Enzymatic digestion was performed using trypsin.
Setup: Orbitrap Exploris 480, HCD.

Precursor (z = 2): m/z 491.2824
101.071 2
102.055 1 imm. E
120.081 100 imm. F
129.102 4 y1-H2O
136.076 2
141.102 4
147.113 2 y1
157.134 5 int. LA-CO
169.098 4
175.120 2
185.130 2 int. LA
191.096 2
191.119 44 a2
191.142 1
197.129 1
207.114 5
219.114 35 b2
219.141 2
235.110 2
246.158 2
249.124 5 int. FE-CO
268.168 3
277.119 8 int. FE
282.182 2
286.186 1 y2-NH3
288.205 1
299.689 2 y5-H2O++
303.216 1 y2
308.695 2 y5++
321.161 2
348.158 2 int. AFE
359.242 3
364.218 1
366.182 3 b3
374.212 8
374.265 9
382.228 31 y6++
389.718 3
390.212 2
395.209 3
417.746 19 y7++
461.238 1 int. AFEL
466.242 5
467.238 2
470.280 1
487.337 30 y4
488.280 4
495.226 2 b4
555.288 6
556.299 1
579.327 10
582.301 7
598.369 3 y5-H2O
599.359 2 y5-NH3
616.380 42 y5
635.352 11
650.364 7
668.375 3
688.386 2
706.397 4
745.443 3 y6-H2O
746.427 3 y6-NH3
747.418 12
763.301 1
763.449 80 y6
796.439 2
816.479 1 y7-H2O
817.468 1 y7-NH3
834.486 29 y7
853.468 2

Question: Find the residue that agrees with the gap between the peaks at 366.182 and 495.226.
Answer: The separation is 129.044, consistent with glutamate (E) at residue mass 129.043.

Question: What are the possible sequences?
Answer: FAFELARK
Confidence: 0.99
Other possibilities: nothing close

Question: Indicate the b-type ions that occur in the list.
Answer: b2, b3 and b4.

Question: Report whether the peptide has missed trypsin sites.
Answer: missed=1; after R7.

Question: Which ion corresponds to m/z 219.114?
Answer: At m/z 219.114 the ion is b2, which denotes the first 2 residues (FA), charge 1+.

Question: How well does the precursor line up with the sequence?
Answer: That is an error of +6.0 ppm, since the calculated m/z is 491.2795.